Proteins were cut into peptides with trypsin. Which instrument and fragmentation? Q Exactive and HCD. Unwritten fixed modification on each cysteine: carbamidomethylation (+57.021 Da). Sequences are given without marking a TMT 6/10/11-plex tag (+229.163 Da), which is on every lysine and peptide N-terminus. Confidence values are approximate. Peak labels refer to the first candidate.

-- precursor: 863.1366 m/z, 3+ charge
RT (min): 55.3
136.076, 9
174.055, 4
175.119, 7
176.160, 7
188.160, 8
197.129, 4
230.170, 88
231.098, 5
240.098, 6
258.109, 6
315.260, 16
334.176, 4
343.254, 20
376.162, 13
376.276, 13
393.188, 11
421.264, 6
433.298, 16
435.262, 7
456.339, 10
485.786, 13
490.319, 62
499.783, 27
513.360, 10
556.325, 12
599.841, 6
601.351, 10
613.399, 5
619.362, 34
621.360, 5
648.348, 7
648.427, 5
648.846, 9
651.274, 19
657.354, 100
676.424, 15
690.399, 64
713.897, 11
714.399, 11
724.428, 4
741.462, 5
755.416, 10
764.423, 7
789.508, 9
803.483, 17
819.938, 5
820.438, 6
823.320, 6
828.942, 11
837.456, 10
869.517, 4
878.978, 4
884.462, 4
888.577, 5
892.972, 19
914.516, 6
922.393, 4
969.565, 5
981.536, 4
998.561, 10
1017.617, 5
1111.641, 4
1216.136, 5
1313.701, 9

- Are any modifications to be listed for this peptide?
  Yes, the peptide carries dioxidation on W16.

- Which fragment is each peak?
    175.12 y1
  393.19 y2
  651.27 y4
  823.32 y6
  922.39 y7
  343.25 b1
  456.34 b2
  513.36 b3
  676.42 b4
  789.51 b5
  888.58 b6
  1017.62 b7
  376.16 y2-NH3
  315.26 a1
  648.43 a4
  136.08 Y immonium
  230.17 tag ion

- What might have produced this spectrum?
  ILGYIVEYQKVGDEEW(diox)R
Estimated probability: 90%

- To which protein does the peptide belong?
  Titin (Ttn, A2ASS6), residues 18933 to 18949.

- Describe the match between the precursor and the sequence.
  Expected m/z 863.1318; deviation +5.6 ppm.